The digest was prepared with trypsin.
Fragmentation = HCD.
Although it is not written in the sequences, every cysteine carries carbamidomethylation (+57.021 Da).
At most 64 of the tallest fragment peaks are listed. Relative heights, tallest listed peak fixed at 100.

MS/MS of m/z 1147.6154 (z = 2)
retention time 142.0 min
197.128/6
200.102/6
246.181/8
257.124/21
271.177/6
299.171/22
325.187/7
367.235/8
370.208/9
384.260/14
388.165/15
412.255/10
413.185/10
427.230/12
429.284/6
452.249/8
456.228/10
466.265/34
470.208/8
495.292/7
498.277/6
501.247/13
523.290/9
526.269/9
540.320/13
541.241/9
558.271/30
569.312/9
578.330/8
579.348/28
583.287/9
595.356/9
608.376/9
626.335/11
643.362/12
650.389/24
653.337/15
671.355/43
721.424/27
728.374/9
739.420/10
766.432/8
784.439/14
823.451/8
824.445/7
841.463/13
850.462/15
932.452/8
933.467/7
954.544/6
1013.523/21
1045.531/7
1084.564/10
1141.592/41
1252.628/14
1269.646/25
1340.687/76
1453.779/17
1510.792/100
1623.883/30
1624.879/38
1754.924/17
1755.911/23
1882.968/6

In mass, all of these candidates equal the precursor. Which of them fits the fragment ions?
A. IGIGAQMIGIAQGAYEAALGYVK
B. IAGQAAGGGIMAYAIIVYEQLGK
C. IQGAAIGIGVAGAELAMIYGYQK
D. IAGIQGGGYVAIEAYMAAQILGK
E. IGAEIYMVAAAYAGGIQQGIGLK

Answer: A
Tally of matched b and y ions: 22 for A, 3 for B, 2 for C, 3 for D and 1 for E.

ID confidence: 0.99
Interpreted peaks: 1510.792 is y15, 1340.687 is y13, 671.355 is b7, 1141.592 is y11, 1624.879 is y16 isotope, 466.265 is y4, 1623.883 is y16, 579.348 is y5, 721.424 is y7, 1269.646 is y12, 650.389 is y6, 299.171 is int. GIGA, 257.124 is int. GAQ, 1013.523 is y9, 1754.924 is y17, 1453.779 is y14, 653.337 is b7-H2O, 388.165 is int. GAQM, 850.462 is y8, 1252.628 is y12-NH3, 784.439 is b8, 384.260 is a5, 841.463 is b9, 540.320 is b6, 643.362 is a7, 412.255 is b5, 1084.564 is y10, 370.208 is int. IGAQ, 523.290 is b6-NH3, 766.432 is b8-H2O, 823.451 is b9-H2O, 246.181 is y2, 824.445 is b9-NH3, 933.467 is y18-NH3 2+, 954.544 is b10, 200.102 is int. AQ, 1882.968 is y18